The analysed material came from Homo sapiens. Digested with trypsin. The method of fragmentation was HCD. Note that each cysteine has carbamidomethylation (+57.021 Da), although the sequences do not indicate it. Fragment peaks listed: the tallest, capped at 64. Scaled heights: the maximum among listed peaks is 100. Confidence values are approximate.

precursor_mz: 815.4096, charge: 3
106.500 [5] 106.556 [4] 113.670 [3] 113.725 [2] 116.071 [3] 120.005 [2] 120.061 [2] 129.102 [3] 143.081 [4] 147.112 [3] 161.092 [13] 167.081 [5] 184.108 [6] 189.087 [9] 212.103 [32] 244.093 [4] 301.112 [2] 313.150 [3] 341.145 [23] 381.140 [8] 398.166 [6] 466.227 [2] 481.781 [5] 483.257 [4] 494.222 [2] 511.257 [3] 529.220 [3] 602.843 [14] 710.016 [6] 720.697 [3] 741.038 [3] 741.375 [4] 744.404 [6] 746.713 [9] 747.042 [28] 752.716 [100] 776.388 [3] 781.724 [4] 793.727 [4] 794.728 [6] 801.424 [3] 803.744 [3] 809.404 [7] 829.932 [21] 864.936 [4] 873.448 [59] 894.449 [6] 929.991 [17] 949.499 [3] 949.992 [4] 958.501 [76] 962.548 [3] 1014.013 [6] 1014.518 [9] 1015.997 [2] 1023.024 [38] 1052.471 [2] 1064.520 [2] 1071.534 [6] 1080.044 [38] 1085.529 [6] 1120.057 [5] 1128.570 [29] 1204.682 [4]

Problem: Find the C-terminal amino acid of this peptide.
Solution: That is lysine (K).

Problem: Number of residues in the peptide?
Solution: Its length is 23 residues.

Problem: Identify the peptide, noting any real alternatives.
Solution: TSPNEGLSGNPADLERREAVFGK (99%)

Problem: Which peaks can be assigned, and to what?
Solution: y1-H2O (129.102) | y1 (147.112) | a2 (161.092) | int PN-CO (184.108) | b2 (189.087) | int PN (212.103) | int NE (244.093) | int NEG (301.112) | int PNE (341.145) | int PNEG (398.166) | y8++ (481.781) | b5 (529.220) | y10++ (602.843) | y13++ (744.404) | y21+++ (752.716) | y22+++ (781.724) | y14++ (801.424) | parent-H2O+++ (809.404) | y15++ (829.932) | y16-NH3++ (864.936) | y16++ (873.448) | y17++ (929.991) | y18-H2O++ (949.499) | y18-NH3++ (949.992) | y18++ (958.501) | y8 (962.548) | y19-H2O++ (1014.013) | y19-NH3++ (1014.518) | y19++ (1023.024) | y20-NH3++ (1071.534) | y20++ (1080.044) | y21-NH3++ (1120.057) | y21++ (1128.570) | y10 (1204.682)